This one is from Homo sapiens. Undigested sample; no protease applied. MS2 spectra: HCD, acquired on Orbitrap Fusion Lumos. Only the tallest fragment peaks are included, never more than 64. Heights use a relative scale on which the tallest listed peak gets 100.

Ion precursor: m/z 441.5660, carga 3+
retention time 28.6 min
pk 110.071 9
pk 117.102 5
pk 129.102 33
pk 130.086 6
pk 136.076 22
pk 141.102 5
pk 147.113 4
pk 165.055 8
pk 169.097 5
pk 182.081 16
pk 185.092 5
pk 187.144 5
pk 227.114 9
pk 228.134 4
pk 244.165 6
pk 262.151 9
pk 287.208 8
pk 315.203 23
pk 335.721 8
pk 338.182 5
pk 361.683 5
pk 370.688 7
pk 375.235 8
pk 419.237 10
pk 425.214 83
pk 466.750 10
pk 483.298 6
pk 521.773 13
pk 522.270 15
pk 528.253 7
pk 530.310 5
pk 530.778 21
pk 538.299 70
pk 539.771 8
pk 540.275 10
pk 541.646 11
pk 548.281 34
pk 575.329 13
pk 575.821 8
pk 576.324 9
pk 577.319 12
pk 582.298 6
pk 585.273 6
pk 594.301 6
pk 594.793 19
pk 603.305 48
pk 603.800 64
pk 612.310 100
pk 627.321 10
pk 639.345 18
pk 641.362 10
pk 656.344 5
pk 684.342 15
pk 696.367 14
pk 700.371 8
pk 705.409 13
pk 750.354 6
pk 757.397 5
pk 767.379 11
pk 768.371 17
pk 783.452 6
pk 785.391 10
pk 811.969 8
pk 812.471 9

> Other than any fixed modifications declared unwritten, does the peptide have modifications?
The answer is no.

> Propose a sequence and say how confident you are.
VQRENGTISRY - 99%

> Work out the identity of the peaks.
{"136.076": "Imm-Y", "182.081": "y(1)", "228.134": "b(2)", "338.182": "y(2)", "425.214": "y(3)", "528.253": "int. QREN", "538.299": "y(4)", "539.771": "y(9)-NH3^2+", "548.281": "y(9)^2+", "603.305": "y(10)-H2O^2+", "603.800": "y(10)-NH3^2+", "612.310": "y(10)^2+", "627.321": "b(5)", "639.345": "y(5)", "656.344": "a(6)", "684.342": "b(6)", "696.367": "y(6)", "757.397": "a(7)", "767.379": "b(7)-H2O", "768.371": "b(7)-NH3", "785.391": "b(7)"}

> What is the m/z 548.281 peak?
The peak at m/z 548.281 is the ion y(9)^2+, which here means the last 9 residues (RENGTISRY), charge 2+.